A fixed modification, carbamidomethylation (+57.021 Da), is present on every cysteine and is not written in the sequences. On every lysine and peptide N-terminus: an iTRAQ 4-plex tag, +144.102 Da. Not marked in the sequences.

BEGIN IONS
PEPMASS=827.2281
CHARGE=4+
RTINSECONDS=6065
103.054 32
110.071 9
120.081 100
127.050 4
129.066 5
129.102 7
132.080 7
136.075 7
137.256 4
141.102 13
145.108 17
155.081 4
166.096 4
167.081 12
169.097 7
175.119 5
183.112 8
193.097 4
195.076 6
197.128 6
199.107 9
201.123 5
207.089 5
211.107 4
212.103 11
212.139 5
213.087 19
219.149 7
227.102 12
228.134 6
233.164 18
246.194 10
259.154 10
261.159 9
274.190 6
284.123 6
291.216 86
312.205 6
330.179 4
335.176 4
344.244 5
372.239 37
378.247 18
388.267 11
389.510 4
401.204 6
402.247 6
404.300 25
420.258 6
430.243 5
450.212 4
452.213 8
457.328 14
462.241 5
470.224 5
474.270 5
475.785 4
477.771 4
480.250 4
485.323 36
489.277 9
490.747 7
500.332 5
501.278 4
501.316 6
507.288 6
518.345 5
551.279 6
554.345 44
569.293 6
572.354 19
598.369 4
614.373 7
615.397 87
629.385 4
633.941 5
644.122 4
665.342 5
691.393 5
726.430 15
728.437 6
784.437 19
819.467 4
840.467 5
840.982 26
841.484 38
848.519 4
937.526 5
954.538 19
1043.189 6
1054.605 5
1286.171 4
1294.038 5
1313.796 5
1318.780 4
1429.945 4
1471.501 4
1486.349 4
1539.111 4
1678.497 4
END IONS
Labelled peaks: imm. F 120.081; cleaved tag 145.108; int(IS-18) 183.112; int(VP) 197.128; int(PE-28) 199.107; int(IS) 201.123; int(NP) 212.103; int(PD) 213.087; int(PE) 227.102; int(LN) 228.134; int(FL-28) 233.164; b1 259.154; int(FL) 261.159; y1-17 274.190; y1 291.216; a2 344.244; b2 372.239; y2 404.300; a3 457.328; int(VFLN) 474.270; b3 485.323; y3-18 500.332; y3-17 501.316; y3 518.345; b4-18 554.345; b4 572.354; y4-17 598.369; y8^2 614.373; y4 615.397; y5-18 726.430; b6 784.437; y12^2 840.982; y6 841.484; b8-17 937.526; b8 954.538
Likeliest peptide: NLISPDLGVVFLNVPENLKNPEPNIK [very strong]
PTMs: only the fixed ones | Calculated mass: 3304.8760 Da | Mass error: +2.2 ppm | Backbone bonds with an ion: 13 of 25 | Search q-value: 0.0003 | From protein: Microtubule-associated protein 1B (MAP1B, P46821) | Location: 348-373 | Taxon: Homo sapiens

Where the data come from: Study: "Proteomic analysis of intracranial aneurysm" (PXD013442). This one is from Homo sapiens. Experimental condition: material: brain vessel tissue; groups in itraq mix: control and three intracranial aneurysm subgroups (pooled). Digestion was done with trypsin. Acquisition: HCD on LTQ Orbitrap.